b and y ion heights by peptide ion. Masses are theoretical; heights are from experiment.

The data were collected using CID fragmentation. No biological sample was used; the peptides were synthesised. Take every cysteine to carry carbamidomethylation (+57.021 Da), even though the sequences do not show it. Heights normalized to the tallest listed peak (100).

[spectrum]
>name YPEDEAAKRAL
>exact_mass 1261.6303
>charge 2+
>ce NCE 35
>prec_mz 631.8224
m/z  intensité  attribution
203.139  1  y2
261.123  5  b2
315.208  1  y6^2
359.240  10  y3
379.730  3  y7^2
390.166  5  b3
437.243  5  y8^2
487.335  10  y4
501.764  13  y9^2
505.193  14  b4
530.757  11  b9^2
550.291  100  y10^2
558.372  14  y5
566.275  10  b10^2
634.235  1  b5
705.273  2  b6
758.452  24  y7
776.310  3  b7
873.479  20  y8
904.405  3  b8
1002.521  16  y9
1060.506  1  b9
1099.574  2  y10
1131.543  1  b10

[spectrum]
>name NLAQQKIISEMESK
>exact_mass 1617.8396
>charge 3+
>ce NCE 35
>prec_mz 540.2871
m/z  intensité  attribution
182.097  1  y3^2
228.134  10  b2
234.145  2  y2
299.171  3  b3
312.139  1  y5^2
342.195  3  b6^2
355.655  2  y6^2
363.187  1  y3
398.737  13  b7^2
412.197  5  y7^2
427.230  2  b4
455.279  11  b8^2
494.228  5  y4
498.795  3  b9^2
532.786  1  y9^2
555.289  3  b5
563.317  3  b10^2
596.816  2  y10^2
623.271  5  y5
628.837  1  b11^2
660.845  15  y11^2
683.383  6  b6
696.364  100  y12^2
710.303  29  y6
752.906  3  y13^2
796.468  10  b7
823.387  16  y7
909.552  3  b8
936.471  1  y8
996.584  1  b9
1064.566  1  y9
1125.626  1  b10
1192.624  1  y10

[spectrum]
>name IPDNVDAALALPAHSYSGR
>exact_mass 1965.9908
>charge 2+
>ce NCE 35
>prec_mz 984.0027
m/z  intensité  attribution
319.172  1  y3
326.171  1  b3
440.214  1  b4
482.236  2  y4
494.254  1  y9^2
529.773  1  y10^2
539.282  3  b5
569.268  5  y5
586.315  1  y11^2
654.309  8  b6
657.352  1  y13^2
706.327  6  y6
714.865  1  y14^2
725.346  2  b7
743.388  1  b15^2
764.399  1  y15^2
777.364  4  y7
796.384  9  b8
821.421  11  y16^2
868.436  2  b17^2
874.417  100  y8
878.934  13  y17^2
896.947  1  b18^2
909.468  5  b9
927.461  13  y18^2
987.501  4  y9
1058.538  35  y10
1093.589  11  b11
1171.622  21  y11
1190.642  1  b12
1242.659  14  y12
1261.679  1  b13
1313.696  17  y13
1398.738  3  b14
1428.723  11  y14
1485.770  1  b15
1527.791  1  y15
1641.834  1  y16
1648.833  1  b16
1735.865  1  b17
1756.861  1  y17
1792.886  1  b18

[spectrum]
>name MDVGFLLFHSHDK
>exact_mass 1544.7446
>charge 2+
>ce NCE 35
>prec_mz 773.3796
m/z  intensité  attribution
247.075  3  b2
262.140  4  y2
346.143  2  b3
399.199  8  y3
403.165  2  b4
442.225  1  y7^2
486.231  24  y4
498.767  2  y8^2
550.233  7  b5
572.301  7  y9^2
574.284  1  b10^2
600.812  21  y10^2
623.290  26  y5
642.813  8  b11^2
650.346  100  y11^2
663.317  11  b6
700.327  28  b12^2
707.859  8  y12^2
776.401  1  b7
883.442  44  y7
923.470  6  b8
996.526  35  y8
1060.528  19  b9
1143.595  11  y9
1147.560  12  b10
1200.616  17  y10
1284.619  11  b11
1299.684  3  y11
1399.646  8  b12
1414.711  1  y12

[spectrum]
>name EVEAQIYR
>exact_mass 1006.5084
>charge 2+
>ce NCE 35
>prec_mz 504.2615
m/z  intensité  attribution
175.119  12  y1
229.118  7  b2
290.166  1  y4^2
325.685  1  y5^2
338.182  100  y2
358.161  3  b3
390.206  14  y6^2
429.198  2  b4
439.740  1  y7^2
451.266  71  y3
557.257  2  b5
579.325  50  y4
650.362  32  y5
670.341  5  b6
779.405  27  y6
833.404  3  b7
878.473  1  y7

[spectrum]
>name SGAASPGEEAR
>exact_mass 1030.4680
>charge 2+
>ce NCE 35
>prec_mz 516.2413
m/z  intensité  attribution
145.061  1  b2
175.119  2  y1
216.098  10  b3
246.156  2  y2
287.135  9  b4
329.661  6  y6^2
373.177  3  y7^2
374.167  23  b5
375.199  9  y3
408.696  3  y8^2
444.215  19  y9^2
471.220  7  b6
472.725  26  y10^2
504.241  43  y4
528.241  1  b7
561.263  5  y5
657.284  5  b8
658.315  100  y6
745.348  40  y7
786.326  1  b9
816.385  11  y8
857.364  1  b10
887.422  1  y9

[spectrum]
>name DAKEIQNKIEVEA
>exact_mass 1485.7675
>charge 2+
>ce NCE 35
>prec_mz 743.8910
m/z  intensité  attribution
219.098  1  y2
315.166  6  b3
318.166  7  y3
343.179  2  b6^2
400.201  1  b7^2
444.209  18  b4
447.209  5  y4
464.248  2  b8^2
520.790  5  b9^2
522.290  2  y9^2
557.293  35  b5
560.293  6  y5
585.312  26  b10^2
634.846  46  b11^2
650.859  24  y11^2
685.352  46  b6
686.378  58  y12^2
688.388  11  y6
699.367  100  b12^2
799.394  14  b7
802.430  15  y7
927.489  17  b8
930.489  17  y8
1040.573  26  b9
1043.573  21  y9
1169.616  34  b10
1172.616  17  y10
1268.684  15  b11
1300.711  1  y11
1397.727  1  b12

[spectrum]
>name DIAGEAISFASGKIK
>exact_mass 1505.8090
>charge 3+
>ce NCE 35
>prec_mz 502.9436
m/z  intensité  attribution
147.113  1  y1
223.160  1  y4^2
229.118  15  b2
260.197  2  y2
300.155  3  b3
302.195  1  y6^2
357.177  2  b4
375.729  2  y7^2
388.292  1  y3
419.245  2  y8^2
445.313  2  y4
486.219  7  b5
511.306  3  y10^2
532.345  1  y5
557.257  1  b6
575.827  2  y11^2
603.382  1  y6
604.338  25  y12^2
624.317  3  b13^2
639.856  100  y13^2
670.341  1  b7
680.859  1  b14^2
696.398  3  y14^2
750.451  1  y7
757.373  1  b8
837.483  1  y8
904.441  1  b9
975.478  1  b10
1021.604  1  y10
1062.510  1  b11
1150.647  1  y11
1247.627  1  b13

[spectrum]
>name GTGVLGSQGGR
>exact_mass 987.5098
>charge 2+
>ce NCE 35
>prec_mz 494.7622
m/z  intensité  attribution
159.076  1  b2
175.119  2  y1
216.098  1  b3
232.140  2  y2
252.630  1  y5^2
281.141  1  y6^2
289.162  10  y3
315.166  25  b4
337.683  3  y7^2
387.217  2  y8^2
415.728  15  y9^2
417.220  8  y4
428.250  40  b5
466.251  1  y10^2
485.272  5  b6
504.252  16  y5
561.274  100  y6
572.304  2  b7
674.358  82  y7
700.362  5  b8
757.384  2  b9
773.426  2  y8
814.405  2  b10
830.448  5  y9